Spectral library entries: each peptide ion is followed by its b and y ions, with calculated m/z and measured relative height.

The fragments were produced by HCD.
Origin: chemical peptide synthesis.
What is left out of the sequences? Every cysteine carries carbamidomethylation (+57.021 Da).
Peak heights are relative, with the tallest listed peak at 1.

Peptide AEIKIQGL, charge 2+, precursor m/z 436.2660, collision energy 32
800.49[0.11] [y7] | 740.43[0.08] [b7] | 683.41[0.10] [b6] | 671.45[0.86] [y6] | 558.36[0.60] [y5] | 555.35[0.13] [b5]
442.27[0.04] [b4] | 430.27[0.16] [y4] | 317.18[0.38] [y3] | 314.17[0.09] [b3] | 201.09[1.00] [b2] | 189.12[0.53] [y2]
132.10[0.66] [y1]

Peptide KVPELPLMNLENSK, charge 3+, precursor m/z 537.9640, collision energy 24
1045.53[0.11] [y9] | 1022.57[0.12] [b9] | 948.48[0.13] [y8] | 908.53[0.15] [b8] | 835.40[0.66] [y7] | 777.49[0.86] [b7]
704.36[1.00] [y6] | 692.86[0.12] [y12^2] | 664.40[0.08] [b6] | 590.31[0.32] [y5] | 579.81[0.03] [y10^2] | 567.35[0.82] [b5]
523.27[0.54] [y9^2] | 511.79[0.05] [b9^2] | 477.23[0.38] [y4] | 454.77[0.07] [b8^2] | 454.27[0.12] [b4] | 418.20[0.15] [y7^2]
389.25[0.09] [b7^2] | 352.68[0.08] [y6^2] | 348.19[0.09] [y3] | 332.71[0.75] [b6^2] | 295.66[0.01] [y5^2] | 284.18[0.01] [b5^2]
234.14[0.03] [y2] | 228.17[0.06] [b2] | 147.11[0.01] [y1]

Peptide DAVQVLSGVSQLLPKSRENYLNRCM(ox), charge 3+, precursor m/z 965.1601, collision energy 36
1304.67[0.09] [y22^2] | 1240.64[0.26] [y21^2] | 1191.11[0.59] [y20^2] | 1134.56[0.63] [y19^2] | 1091.05[0.27] [y18^2] | 1062.54[0.10] [y17^2]
1013.00[0.28] [y16^2] | 986.42[0.02] [y7] | 969.49[0.06] [y15^2] | 956.50[0.02] [b10] | 905.46[0.07] [y14^2] | 848.92[0.13] [y13^2]
792.37[0.32] [y12^2] | 770.40[0.02] [b8] | 713.38[0.05] [b7] | 679.80[0.02] [y10^2] | 626.35[0.09] [b6] | 513.27[0.45] [b5]
482.18[0.02] [y3] | 414.20[0.89] [b4] | 326.08[0.02] [y2] | 286.14[1.00] [b3] | 187.07[0.70] [b2] | 166.05[0.04] [y1]

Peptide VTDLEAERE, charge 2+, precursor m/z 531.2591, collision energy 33
962.44[0.38] [y8] | 861.39[1.00] [y7] | 746.37[0.40] [y6] | 633.28[0.61] [y5] | 504.24[0.55] [y4] | 433.20[0.14] [y3]
316.15[0.32] [b3] | 304.16[0.10] [y2] | 201.12[0.60] [b2] | 148.06[0.29] [y1]

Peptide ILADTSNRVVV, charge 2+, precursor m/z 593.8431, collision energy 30
1073.59[0.15] [y10] | 1069.60[0.03] [b10] | 970.53[0.11] [b9] | 960.51[1.00] [y9] | 889.47[0.27] [y8] | 871.46[0.05] [b8]
774.45[0.21] [y7] | 673.40[0.09] [y6] | 586.37[0.03] [y5] | 535.30[0.02] [b10^2] | 485.77[0.09] [b9^2] | 436.24[0.14] [b8^2]
413.24[0.04] [b4] | 298.21[0.07] [b3] | 227.18[0.53] [b2] | 217.15[0.08] [y2] | 118.09[0.05] [y1]

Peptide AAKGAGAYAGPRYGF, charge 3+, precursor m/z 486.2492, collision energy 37
930.45[0.03] [y8] | 767.38[0.55] [y7] | 696.35[1.00] [y6] | 690.36[0.27] [b8] | 639.32[0.57] [y5] | 542.27[0.11] [y4]
527.29[0.75] [b7] | 456.26[0.22] [b6] | 399.24[0.08] [b5] | 386.17[0.03] [y3] | 348.68[0.08] [y6^2] | 345.68[0.01] [b8^2]
328.20[0.06] [b4] | 320.17[0.25] [y5^2] | 271.18[0.03] [b3] | 264.15[0.02] [b7^2] | 223.11[0.08] [y2] | 166.09[0.25] [y1]
143.08[0.03] [b2]

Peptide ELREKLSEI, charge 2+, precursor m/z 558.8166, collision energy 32
985.53[0.40] [b8] | 874.50[0.13] [y7] | 856.49[0.43] [b7] | 769.46[1.00] [b6] | 656.37[0.73] [b5] | 528.28[0.18] [b4]
494.30[0.41] [y8^2] | 493.27[0.90] [b8^2] | 461.26[0.17] [y4] | 437.75[0.13] [y7^2] | 428.75[0.39] [b7^2] | 399.24[0.20] [b3]
385.23[0.16] [b6^2] | 348.18[0.18] [y3] | 261.14[0.09] [y2] | 243.13[0.86] [b2] | 132.10[0.35] [y1]

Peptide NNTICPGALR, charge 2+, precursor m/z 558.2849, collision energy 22
887.48[0.40] [y8] | 786.43[0.52] [y7] | 673.35[1.00] [y6] | 603.26[0.08] [b5] | 513.31[0.54] [y5] | 501.26[0.05] [y9^2]
444.24[0.06] [y8^2] | 443.22[0.15] [b4] | 337.18[0.02] [y6^2] | 330.14[0.29] [b3] | 288.20[0.05] [y2] | 229.09[0.46] [b2]
175.12[0.02] [y1]

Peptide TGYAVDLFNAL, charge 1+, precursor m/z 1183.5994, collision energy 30
1052.50[0.29] [b10] | 981.47[0.07] [b9] | 867.42[0.16] [b8] | 720.36[0.46] [b7] | 692.36[0.21] [y6] | 607.27[0.74] [b6]
492.25[0.44] [b5] | 464.25[0.41] [y4] | 393.18[1.00] [b4] | 322.14[0.95] [b3] | 317.18[0.10] [y3] | 159.08[0.03] [b2]

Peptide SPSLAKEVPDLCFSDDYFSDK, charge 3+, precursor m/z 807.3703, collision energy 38
1608.65[0.09] [y13] | 1283.49[0.11] [y10] | 1137.61[0.20] [b11] | 1123.46[0.44] [y9] | 1024.53[0.21] [b10] | 976.39[0.52] [y8]
889.36[0.26] [y7] | 812.45[0.55] [b8] | 774.33[0.26] [y6] | 713.38[0.55] [b7] | 659.30[0.52] [y5] | 584.34[0.20] [b6]
496.24[0.74] [y4] | 456.25[0.26] [b5] | 385.21[0.26] [b4] | 349.17[1.00] [y3] | 272.12[0.23] [b3] | 262.14[0.44] [y2]
185.09[0.80] [b2] | 147.11[0.54] [y1]

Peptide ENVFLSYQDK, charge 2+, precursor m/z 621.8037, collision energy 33
999.51[0.24] [y8] | 900.45[0.87] [y7] | 753.38[0.78] [y6] | 640.29[0.99] [y5] | 603.31[0.04] [b5] | 553.26[0.30] [y4]
490.23[0.02] [b4] | 390.20[0.20] [y3] | 343.16[0.28] [b3] | 262.14[0.22] [y2] | 244.09[1.00] [b2] | 147.11[0.27] [y1]

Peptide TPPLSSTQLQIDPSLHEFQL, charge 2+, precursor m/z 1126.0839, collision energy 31
1755.89[0.04] [y15] | 1668.86[0.04] [y14] | 1578.84[0.02] [b15] | 1567.81[0.03] [y13] | 1439.75[0.10] [y12] | 1326.67[0.09] [y11]
1281.67[0.21] [b12] | 1198.61[0.11] [y10] | 1166.64[0.10] [b11] | 1085.53[0.27] [y9] | 1075.56[0.23] [y19^2] | 1060.54[0.02] [b19^2]
1053.56[0.12] [b10] | 1027.03[0.08] [y18^2] | 996.51[0.05] [b18^2] | 970.50[1.00] [y8] | 925.50[0.18] [b9] | 922.97[0.05] [b17^2]
873.45[0.07] [y7] | 858.45[0.05] [b16^2] | 812.41[0.16] [b8] | 786.41[0.08] [y6] | 784.41[0.02] [y13^2] | 684.36[0.06] [b7]
673.33[0.35] [y5] | 583.31[0.08] [b6] | 536.27[0.04] [y4] | 496.28[0.12] [b5] | 409.24[0.22] [b4] | 407.23[0.05] [y3]
296.16[0.24] [b3] | 260.16[0.04] [y2] | 199.11[0.38] [b2]

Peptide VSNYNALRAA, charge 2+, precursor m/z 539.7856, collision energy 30
979.50[0.60] [y9] | 892.46[0.58] [y8] | 778.42[0.58] [y7] | 649.29[0.02] [b6] | 615.36[1.00] [y6] | 501.31[0.45] [y5]
490.25[0.03] [y9^2] | 464.21[0.04] [b4] | 459.74[0.02] [b8^2] | 446.74[0.05] [y8^2] | 430.28[0.36] [y4] | 389.71[0.04] [y7^2]
317.19[0.25] [y3] | 301.15[0.18] [b3] | 187.11[0.33] [b2] | 161.09[0.05] [y2]